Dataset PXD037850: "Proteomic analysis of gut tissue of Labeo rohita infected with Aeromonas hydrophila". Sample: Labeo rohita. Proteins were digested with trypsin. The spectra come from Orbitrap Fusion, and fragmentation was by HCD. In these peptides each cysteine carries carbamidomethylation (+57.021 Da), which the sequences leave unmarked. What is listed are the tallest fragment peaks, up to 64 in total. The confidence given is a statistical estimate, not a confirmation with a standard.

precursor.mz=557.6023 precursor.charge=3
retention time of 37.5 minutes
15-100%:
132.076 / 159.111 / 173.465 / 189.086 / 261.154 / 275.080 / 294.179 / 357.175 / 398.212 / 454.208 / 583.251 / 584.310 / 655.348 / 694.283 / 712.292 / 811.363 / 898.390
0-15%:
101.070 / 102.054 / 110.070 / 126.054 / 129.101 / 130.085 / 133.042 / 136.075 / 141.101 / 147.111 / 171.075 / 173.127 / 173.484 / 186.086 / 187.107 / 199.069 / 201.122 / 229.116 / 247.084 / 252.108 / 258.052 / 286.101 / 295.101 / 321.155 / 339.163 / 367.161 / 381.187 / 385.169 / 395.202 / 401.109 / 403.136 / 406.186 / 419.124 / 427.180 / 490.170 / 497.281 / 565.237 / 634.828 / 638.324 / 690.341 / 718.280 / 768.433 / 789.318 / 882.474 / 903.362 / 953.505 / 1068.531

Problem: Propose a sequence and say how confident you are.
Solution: {"NCQSLDANLASVHNK": "99%"}

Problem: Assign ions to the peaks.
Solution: 101.07: imm Q, 110.07: imm H, 129.10: y1-H2O, 130.09: y1-NH3, 133.04: imm C(cam), 147.11: y1, 247.08: a2, 258.05: b2-NH3, 261.15: y2, 275.08: b2, 381.19: y3-NH3, 395.20: int ASVH, 398.21: y3, 403.14: b3, 490.17: b4, 497.28: y4, 584.31: y5, 634.83: y12++, 638.32: y6-NH3, 655.35: y6, 690.34: y13-NH3++, 718.28: b6, 768.43: y7, 789.32: b7, 882.47: y8, 903.36: b8, 953.51: y9, 1068.53: y10
Likely co-fragmented peptide: ESSVEECFK/2 at m/z 557.74, with 294.18: y2, 454.21: y3, 583.25: y4, 712.29: y5, 811.36: y6, 898.39: y7